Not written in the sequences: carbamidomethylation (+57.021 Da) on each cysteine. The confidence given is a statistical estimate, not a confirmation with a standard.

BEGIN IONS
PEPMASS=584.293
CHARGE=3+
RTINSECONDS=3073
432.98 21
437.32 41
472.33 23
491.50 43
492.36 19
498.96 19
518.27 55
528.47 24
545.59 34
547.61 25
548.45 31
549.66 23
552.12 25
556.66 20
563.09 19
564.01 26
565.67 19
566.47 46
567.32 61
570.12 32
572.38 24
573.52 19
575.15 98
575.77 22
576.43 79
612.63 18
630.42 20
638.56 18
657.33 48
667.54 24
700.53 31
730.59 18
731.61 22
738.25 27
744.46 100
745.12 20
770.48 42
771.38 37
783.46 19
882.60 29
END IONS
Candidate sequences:
  LQQPEAASGVLEYAM[Oxidation]K (prob. 90%)
PTMs: oxidation on M15
Molecular formula: C76H123N19O26S
Share of listed intensity explained: 19%
Cleavages seen: 5 of 15
Source protein: Serine/threonine-protein kinase mTOR (Mtor, Q9JLN9)
Location: 1423-1438
Taxon: Mus musculus
Measured neutral mass: 1749.857 Da
Order not shown by the fragments: L1-A6, A7-G9, Y13-K16
Explained peaks:
b9-H2O^2 432.98
b10^2 491.50
y4 528.47
b12^2 612.63
y5 657.33
b6 667.54
y6 770.48
b9 882.60

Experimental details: The sample derives from Mus musculus. The sample: run type: fraction series; material: brain; extract: whole proteome, in-gel tryptic digest; fraction: 2. Enzyme: trypsin. The instrument in this experiment was LTQ Orbitrap; ions were fragmented by CID. Fragments were measured at unit resolution, so match them within 0.5 m/z.